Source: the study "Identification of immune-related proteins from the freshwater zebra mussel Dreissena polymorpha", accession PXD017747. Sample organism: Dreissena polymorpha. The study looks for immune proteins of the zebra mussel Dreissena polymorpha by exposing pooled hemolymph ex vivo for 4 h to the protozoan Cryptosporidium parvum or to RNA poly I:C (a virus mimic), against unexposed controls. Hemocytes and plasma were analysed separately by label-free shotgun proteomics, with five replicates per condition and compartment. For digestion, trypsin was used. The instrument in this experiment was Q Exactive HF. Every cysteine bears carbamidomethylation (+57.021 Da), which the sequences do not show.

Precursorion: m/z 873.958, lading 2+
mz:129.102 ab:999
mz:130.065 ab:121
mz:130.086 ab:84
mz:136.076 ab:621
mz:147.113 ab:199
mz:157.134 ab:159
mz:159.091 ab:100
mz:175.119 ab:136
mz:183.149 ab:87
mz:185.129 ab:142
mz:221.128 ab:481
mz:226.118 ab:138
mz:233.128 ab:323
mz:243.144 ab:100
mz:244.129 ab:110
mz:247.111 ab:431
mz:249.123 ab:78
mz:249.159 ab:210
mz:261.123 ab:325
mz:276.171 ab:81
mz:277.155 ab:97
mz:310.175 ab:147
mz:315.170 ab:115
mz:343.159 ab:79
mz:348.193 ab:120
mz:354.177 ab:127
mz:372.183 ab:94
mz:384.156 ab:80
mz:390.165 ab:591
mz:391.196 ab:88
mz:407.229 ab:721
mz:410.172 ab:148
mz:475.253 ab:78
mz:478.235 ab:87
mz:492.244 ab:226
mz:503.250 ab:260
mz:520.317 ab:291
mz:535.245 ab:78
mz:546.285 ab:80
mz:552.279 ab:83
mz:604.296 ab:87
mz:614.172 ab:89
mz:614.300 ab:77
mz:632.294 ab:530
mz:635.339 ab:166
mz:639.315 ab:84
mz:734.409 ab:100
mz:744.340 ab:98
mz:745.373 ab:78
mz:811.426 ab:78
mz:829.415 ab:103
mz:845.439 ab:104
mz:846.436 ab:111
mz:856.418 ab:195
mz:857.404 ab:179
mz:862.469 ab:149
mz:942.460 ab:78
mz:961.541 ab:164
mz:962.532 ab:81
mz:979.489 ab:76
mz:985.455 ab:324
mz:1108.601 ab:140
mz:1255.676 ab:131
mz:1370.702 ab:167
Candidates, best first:
1. TFKDFFVQVDLPYK, 0.99
Elemental formula: C86H123N17O22 | Monoisotopic mass: 1745.9029 Da | Explained intensity: 47% | Source protein: NTR domain-containing protein (DPMN_172131, A0A9D4E2J1) | Location: 838-851 | Species: Dreissena polymorpha | Residues the ladder does not order: T1-F2
Identified fragments:
mz:129.102 ab:999 (y1-H2O)
mz:130.065 ab:121 (?)
mz:130.086 ab:84 (y1-NH3)
mz:136.076 ab:621 (immonium Y)
mz:147.113 ab:199 (y1)
mz:157.134 ab:159 (?)
mz:159.091 ab:100 (?)
mz:175.119 ab:136 (?)
mz:183.149 ab:87 (?)
mz:185.129 ab:142 (?)
mz:221.128 ab:481 (a2)
mz:226.118 ab:138 (?)
mz:233.128 ab:323 (?)
mz:243.144 ab:100 (?)
mz:244.129 ab:110 (?)
mz:247.111 ab:431 (?)
mz:249.123 ab:78 (b2)
mz:249.159 ab:210 (?)
mz:261.123 ab:325 (?)
mz:276.171 ab:81 (?)
mz:277.155 ab:97 (?)
mz:310.175 ab:147 (y2)
mz:315.170 ab:115 (?)
mz:343.159 ab:79 (int QVD)
mz:348.193 ab:120 (?)
mz:354.177 ab:127 (?)
mz:372.183 ab:94 (?)
mz:384.156 ab:80 (?)
mz:390.165 ab:591 (?)
mz:391.196 ab:88 (int FKD)
mz:407.229 ab:721 (y3)
mz:410.172 ab:148 (int DFF)
mz:475.253 ab:78 (?)
mz:478.235 ab:87 (?)
mz:492.244 ab:226 (b4)
mz:503.250 ab:260 (?)
mz:520.317 ab:291 (y4)
mz:535.245 ab:78 (?)
mz:546.285 ab:80 (y9-NH3++)
mz:552.279 ab:83 (?)
mz:604.296 ab:87 (?)
mz:614.172 ab:89 (?)
mz:614.300 ab:77 (b10++)
mz:632.294 ab:530 (?)
mz:635.339 ab:166 (y5)
mz:639.315 ab:84 (b5)
mz:734.409 ab:100 (y6)
mz:744.340 ab:98 (?)
mz:745.373 ab:78 (?)
mz:811.426 ab:78 (?)
mz:829.415 ab:103 (?)
mz:845.439 ab:104 (y7-NH3)
mz:846.436 ab:111 (y7-NH3 iso1)
mz:856.418 ab:195 (?)
mz:857.404 ab:179 (?)
mz:862.469 ab:149 (y7)
mz:942.460 ab:78 (?)
mz:961.541 ab:164 (y8)
mz:962.532 ab:81 (?)
mz:979.489 ab:76 (?)
mz:985.455 ab:324 (?)
mz:1108.601 ab:140 (y9)
mz:1255.676 ab:131 (y10)
mz:1370.702 ab:167 (y11)